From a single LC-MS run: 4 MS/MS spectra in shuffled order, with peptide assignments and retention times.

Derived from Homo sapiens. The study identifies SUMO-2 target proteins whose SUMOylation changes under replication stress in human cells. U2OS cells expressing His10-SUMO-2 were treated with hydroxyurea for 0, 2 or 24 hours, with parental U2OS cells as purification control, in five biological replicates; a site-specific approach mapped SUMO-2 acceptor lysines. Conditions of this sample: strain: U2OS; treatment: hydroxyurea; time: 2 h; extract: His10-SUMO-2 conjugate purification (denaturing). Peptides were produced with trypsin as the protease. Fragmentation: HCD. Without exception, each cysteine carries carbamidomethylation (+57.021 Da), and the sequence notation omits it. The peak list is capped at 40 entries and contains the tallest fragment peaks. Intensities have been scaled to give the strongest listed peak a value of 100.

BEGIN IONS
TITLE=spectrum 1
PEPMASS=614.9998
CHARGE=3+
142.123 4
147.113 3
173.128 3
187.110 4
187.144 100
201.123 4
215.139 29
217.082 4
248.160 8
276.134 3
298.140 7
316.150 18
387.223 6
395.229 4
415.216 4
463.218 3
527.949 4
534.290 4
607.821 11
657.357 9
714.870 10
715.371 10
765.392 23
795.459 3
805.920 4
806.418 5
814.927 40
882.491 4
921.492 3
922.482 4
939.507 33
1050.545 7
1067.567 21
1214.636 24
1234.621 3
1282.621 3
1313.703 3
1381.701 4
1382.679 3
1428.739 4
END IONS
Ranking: {"TIVTDVFQGSMRIFTK": "high"}
Peaks accounted for:
147.113,y1
173.128,VT-28 internal
187.144,a2
201.123,VT internal
215.139,b2
217.082,TD internal
248.160,y2
276.134,FQ internal
298.140,VTD-18 internal
316.150,VTD internal
395.229,y3
415.216,VTDV internal
463.218,TDVF internal
534.290,y9(2+)
607.821,y10(2+)
657.357,y11(2+)
714.870,y12(2+)
715.371,y12(2+) isotope
765.392,y13(2+)
795.459,y6
805.920,y14-18(2+)
806.418,y14-17(2+)
814.927,y14(2+)
882.491,y7
921.492,y8-18
922.482,y8-17
939.507,y8
1050.545,y9-17
1067.567,y9
1214.636,y10
1313.703,y11
1428.739,y12
Elution time: 85.9 minutes

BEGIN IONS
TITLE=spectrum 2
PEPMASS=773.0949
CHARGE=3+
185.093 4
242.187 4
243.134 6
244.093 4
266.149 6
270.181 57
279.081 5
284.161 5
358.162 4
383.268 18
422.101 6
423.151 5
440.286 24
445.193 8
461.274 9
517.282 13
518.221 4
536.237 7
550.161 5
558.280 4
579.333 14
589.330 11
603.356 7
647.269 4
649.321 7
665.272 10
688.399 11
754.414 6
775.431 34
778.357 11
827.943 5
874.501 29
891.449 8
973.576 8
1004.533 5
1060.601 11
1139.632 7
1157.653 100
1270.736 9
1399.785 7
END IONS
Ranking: {"[Carbamyl]-LLLGYSDIEIPSVVSVQSVQK": "high"}
Peaks accounted for:
185.093,PS internal
242.187,a2
243.134,IE internal
266.149,PSV-18 internal
270.181,b2
284.161,PSV internal
358.162,DIE internal
383.268,b3
423.151,GYSD internal
440.286,b4
445.193,SDIE internal
461.274,y4
579.333,y11(2+)
589.330,y5
603.356,b5
688.399,y6
775.431,y7
874.501,y8
973.576,y9
1060.601,y10
1139.632,y11-18
1157.653,y11
1270.736,y12
1399.785,y13
Elution time: 101.8 minutes

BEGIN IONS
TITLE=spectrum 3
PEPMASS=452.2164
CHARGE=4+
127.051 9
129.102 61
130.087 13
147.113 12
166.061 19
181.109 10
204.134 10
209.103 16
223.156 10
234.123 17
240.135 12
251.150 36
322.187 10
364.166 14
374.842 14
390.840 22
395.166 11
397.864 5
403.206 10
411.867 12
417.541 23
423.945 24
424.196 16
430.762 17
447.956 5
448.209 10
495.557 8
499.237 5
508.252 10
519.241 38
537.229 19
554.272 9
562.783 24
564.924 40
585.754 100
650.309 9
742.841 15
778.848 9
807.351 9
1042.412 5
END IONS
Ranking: {"IHAGEKPYRCTECGK": "high"}
Peaks accounted for:
129.102,y1-18
130.087,y1-17
147.113,y1
181.109,HA-28 internal
204.134,y2
209.103,HA internal
223.156,a2
251.150,b2
322.187,b3
364.166,y3
390.840,y9(3+)
395.166,HAGE internal
423.945,y14(4+)
424.196,y14(4+) isotope
447.956,prec-17(4+)
448.209,prec-17(4+) isotope
495.557,y12(3+)
508.252,b5
519.241,y13(3+)
537.229,y8(2+)
564.924,y14(3+)
585.754,y9(2+)
742.841,y12(2+)
807.351,PYRCTE internal
Elution time: 14.5 minutes

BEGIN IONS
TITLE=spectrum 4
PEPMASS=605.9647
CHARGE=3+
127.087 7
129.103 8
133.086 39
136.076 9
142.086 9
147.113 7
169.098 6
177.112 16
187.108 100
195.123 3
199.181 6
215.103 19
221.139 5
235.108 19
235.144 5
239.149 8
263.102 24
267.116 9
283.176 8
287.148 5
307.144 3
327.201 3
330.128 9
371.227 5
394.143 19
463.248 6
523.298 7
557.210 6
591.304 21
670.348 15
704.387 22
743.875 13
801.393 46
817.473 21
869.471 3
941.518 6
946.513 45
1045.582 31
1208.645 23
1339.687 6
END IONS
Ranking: {"DVDFMYVELIQRCK": "high"}
Peaks accounted for:
129.103,y1-18
136.076,Imm-Y
147.113,y1
187.108,a2
215.103,b2
235.108,DF-28 internal
263.102,DF internal
307.144,y2
330.128,b3
394.143,DFM internal
463.248,y3
523.298,y8(2+)
557.210,DFMY internal
591.304,y4
670.348,y10(2+)
704.387,y5
743.875,y11(2+)
801.393,y12(2+)
817.473,y6
946.513,y7
1045.582,y8
1208.645,y9
1339.687,y10
Elution time: 75.9 minutes